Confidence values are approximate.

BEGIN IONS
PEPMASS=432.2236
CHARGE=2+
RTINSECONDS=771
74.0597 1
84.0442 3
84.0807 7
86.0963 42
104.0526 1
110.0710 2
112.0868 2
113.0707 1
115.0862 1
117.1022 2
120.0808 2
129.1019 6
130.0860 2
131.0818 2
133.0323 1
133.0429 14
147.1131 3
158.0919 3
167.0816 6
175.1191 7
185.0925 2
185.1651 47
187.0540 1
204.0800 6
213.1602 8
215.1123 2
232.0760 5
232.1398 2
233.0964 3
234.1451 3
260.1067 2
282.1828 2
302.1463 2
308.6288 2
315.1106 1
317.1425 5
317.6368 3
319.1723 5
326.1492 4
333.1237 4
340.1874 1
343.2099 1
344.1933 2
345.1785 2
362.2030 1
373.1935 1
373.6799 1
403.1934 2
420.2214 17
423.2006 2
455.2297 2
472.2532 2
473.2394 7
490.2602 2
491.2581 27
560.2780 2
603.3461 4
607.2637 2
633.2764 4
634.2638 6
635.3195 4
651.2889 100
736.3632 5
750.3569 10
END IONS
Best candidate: LVC(cam)ATSGR (0.99)
PTMs: carbamidomethylation on C3 | Theoretical neutral mass: 862.4331 Da | Precursor mass error: -0.5 ppm | Intensity explained: 78% | Bonds covered: 7 of 7 | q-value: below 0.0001 | Protein: Myosin F (TGME49_278870, A0A125YRU2) | Residues: 1744-1751 | Observed mass: 862.433 Da | Order not fixed by the main ion series: none
Identified fragments:
m/z 74.0597: imm(T)
m/z 86.0963: imm(L/I)
m/z 112.0868: imm(R-NH3)
m/z 133.0429: imm(C(cam))
m/z 158.0919: y(1)-NH3+
m/z 175.1191: y(1)+
m/z 185.1651: a(2)+
m/z 204.0800: int C(cam)A-CO
m/z 213.1602: b(2)+
m/z 215.1123: y(2)-NH3+
m/z 232.0760: int C(cam)A
m/z 232.1398: y(2)+
m/z 260.1067: int VC(cam)
m/z 302.1463: y(3)-NH3+
m/z 315.1106: int C(cam)AT-H2O
m/z 317.1425: y(6)-H2O++
m/z 317.6368: y(6)-NH3++
m/z 319.1723: y(3)+
m/z 326.1492: y(6)++
m/z 333.1237: int C(cam)AT
m/z 373.1935: b(3)+
m/z 403.1934: y(4)-NH3+
m/z 420.2214: y(4)+
m/z 491.2581: y(5)+
m/z 633.2764: y(6)-H2O+
m/z 634.2638: y(6)-NH3+
m/z 651.2889: y(6)+
m/z 750.3569: y(7)+

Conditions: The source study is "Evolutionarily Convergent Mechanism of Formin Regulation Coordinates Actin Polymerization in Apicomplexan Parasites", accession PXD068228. Material from Toxoplasma gondii ME49 was analysed. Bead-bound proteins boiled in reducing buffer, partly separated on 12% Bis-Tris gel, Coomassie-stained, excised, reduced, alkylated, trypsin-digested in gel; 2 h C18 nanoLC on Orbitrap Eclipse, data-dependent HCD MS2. Experimental condition: strain: ME49; extract: in-gel tryptic digest. Digestion of the proteins employed trypsin. Run on Orbitrap Eclipse.